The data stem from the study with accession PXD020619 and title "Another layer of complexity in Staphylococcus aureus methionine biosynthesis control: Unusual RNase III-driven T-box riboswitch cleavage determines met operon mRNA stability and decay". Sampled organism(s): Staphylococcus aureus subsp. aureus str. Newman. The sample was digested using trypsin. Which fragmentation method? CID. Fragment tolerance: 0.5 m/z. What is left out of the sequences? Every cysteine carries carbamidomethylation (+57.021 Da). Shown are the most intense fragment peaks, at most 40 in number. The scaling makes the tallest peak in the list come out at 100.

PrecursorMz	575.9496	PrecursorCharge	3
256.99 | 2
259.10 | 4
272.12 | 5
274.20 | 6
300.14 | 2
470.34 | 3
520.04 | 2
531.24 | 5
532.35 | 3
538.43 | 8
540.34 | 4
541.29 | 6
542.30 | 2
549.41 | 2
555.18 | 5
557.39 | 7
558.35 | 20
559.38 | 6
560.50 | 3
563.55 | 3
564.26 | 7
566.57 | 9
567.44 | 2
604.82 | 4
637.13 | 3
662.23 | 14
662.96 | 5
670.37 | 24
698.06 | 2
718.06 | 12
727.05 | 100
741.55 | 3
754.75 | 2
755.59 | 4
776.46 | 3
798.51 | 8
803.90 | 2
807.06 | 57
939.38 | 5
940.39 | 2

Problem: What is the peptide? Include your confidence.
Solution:
#1 LCEDVAVYNHQIEK[Label:13C(6)15N(2)]	0.99

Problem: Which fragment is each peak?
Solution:
b_2	274.20
y_7++	470.34
y_8++	520.04
y_9++	555.18
y_10++	604.82
y_5 or y_11++	662.23
b_6-H2O	670.37
y_12-H2O++	718.06
y_12++	727.05
y_6	776.46
y_13++	807.06
y_7	939.38
y_7 M+1	940.39

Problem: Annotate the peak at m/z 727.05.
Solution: The annotation at m/z 727.05 is y_12++, which stands for the last 12 residues (EDVAVYNHQIEK), charge 2+.